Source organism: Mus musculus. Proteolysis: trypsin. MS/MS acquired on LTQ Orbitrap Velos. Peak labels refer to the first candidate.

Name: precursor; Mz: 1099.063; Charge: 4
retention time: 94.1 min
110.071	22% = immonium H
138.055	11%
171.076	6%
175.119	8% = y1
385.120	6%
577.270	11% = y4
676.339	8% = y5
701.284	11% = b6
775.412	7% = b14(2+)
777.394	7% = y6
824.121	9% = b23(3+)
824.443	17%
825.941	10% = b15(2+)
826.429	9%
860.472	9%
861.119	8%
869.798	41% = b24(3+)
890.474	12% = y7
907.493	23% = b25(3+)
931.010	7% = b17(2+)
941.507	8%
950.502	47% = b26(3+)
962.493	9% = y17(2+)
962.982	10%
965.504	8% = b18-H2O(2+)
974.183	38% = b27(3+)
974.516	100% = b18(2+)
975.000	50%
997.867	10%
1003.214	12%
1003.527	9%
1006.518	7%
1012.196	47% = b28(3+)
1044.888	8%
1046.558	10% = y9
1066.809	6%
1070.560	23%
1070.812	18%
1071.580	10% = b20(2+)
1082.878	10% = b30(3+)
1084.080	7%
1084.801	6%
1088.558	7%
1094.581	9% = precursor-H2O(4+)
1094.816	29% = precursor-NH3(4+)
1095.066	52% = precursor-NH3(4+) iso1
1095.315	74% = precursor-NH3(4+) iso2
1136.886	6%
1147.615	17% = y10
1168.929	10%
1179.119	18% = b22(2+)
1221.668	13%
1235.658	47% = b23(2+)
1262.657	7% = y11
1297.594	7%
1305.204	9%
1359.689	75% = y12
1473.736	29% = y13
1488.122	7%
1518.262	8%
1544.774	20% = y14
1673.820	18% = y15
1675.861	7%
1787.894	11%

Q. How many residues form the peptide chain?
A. It has 40 residues.

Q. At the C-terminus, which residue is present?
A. Arginine, symbol R.

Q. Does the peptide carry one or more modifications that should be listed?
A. No, there is none to report.

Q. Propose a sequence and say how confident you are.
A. DGQERDAPIVNRVVTPLSPPTNLHLEANPDTGVLTVSWER
Posterior probability: 0.99

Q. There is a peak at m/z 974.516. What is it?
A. m/z: 974.516 | Ion: b18(2+) | Description: the first 18 residues (DGQERDAPIVNRVVTPLS), charge 2+

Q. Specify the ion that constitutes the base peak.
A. The identity of the m/z 974.516 peak is b18(2+): the first 18 residues (DGQERDAPIVNRVVTPLS), charge 2+.